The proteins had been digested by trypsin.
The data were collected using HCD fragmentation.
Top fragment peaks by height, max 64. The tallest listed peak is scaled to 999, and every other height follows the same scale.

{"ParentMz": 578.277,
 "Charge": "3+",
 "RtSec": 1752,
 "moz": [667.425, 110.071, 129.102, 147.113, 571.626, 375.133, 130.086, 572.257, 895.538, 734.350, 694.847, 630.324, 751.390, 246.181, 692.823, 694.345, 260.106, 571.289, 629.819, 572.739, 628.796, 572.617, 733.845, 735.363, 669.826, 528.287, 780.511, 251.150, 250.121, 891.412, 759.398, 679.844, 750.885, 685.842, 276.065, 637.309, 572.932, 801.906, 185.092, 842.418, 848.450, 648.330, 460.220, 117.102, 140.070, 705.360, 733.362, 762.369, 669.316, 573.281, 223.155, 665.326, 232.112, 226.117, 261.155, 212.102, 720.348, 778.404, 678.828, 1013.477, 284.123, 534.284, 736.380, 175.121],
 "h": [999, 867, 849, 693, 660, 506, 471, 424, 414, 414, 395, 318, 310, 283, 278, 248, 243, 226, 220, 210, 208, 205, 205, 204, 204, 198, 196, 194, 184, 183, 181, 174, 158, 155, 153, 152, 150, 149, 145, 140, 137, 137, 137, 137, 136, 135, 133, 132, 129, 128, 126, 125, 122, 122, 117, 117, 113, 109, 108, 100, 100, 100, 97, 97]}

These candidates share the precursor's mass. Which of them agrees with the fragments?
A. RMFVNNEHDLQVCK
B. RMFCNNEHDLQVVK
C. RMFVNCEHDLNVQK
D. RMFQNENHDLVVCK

A. Matched b and y fragment ions: 11 for A, 2 for B, 3 for C and 3 for D.

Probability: 0.99
Assignments: 147.113: y1, 250.121: y2, 705.360: y6, 842.418: y7, 534.284: b4, 648.330: b5, 762.369: b6, 891.412: b7, 572.257: b9^2, 628.796: b10^2, 692.823: b11^2, 129.102: y1-H2O, 130.086: y1-NH3, 232.112: y2-H2O, 460.220: y4-NH3, 733.845: b12-NH3^2, 110.071: imm. H